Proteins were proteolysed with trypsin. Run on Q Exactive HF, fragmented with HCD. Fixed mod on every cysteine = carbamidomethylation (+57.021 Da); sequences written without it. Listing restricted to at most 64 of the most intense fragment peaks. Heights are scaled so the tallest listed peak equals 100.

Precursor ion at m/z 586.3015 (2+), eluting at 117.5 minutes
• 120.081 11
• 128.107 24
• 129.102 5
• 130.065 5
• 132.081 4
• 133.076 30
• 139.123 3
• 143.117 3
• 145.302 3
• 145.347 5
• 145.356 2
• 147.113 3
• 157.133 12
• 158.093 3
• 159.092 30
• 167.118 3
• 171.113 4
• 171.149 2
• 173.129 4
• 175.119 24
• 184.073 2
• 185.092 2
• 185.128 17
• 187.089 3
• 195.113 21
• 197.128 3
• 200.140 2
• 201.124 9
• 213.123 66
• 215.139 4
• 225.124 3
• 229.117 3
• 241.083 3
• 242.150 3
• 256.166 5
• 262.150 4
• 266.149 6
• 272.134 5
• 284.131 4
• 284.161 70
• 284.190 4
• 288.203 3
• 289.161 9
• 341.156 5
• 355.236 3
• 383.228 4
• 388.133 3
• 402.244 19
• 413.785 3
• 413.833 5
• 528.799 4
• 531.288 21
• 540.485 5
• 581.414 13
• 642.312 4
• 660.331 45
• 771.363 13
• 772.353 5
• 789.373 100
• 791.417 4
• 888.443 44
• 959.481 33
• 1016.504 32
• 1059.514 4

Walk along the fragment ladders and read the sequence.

A precursor at m/z 586.3015 with charge 2+ means a neutral mass of 1170.588 Da.

For the y series, read from the C-terminus and start from water plus a proton (19.018):
y1 175.119: +156.101 = R
y2 289.161: +114.042 = N
y3 402.244: +113.083 = L/I
y4 531.288: +129.044 = E
y5 660.331: +129.043 = E
y6 789.373: +129.042 = E
y7 888.443: +99.070 = V
y8 959.481: +71.038 = A
y9 1016.504: +57.023 = G
Remaining mass between the last y ion and MH+: 155.09 = L/I with the terminal +42.01

b ions read from the N-terminal end; the starting point is a proton (1.007):
b(n) 213.123: +212.116 = a gap, left open
b(n) 284.161: +71.038 = A
b(n) 383.228: +99.067 = V

We match the spectrum to (ac)-IGAVEEELNR, calculated mass 1170.588 Da. The mass differences alone cannot distinguish L from I.

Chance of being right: 0.90
Peak assignments: 128.107: a1 | 143.117: int. AV-CO | 158.093: y1-NH3 | 171.113: int. AV | 175.119: y1 | 185.128: a2 | 195.113: b2-H2O | 201.124: int. VE-CO | 213.123: b2 | 229.117: int. VE | 256.166: a3 | 266.149: b3-H2O | 272.134: y2-NH3 | 284.161: b3 | 289.161: y2 | 355.236: a4 | 383.228: b4 | 388.133: int. EEE | 402.244: y3 | 531.288: y4 | 660.331: y5 | 771.363: y6-H2O | 772.353: y6-NH3 | 789.373: y6 | 888.443: y7 | 959.481: y8 | 1016.504: y9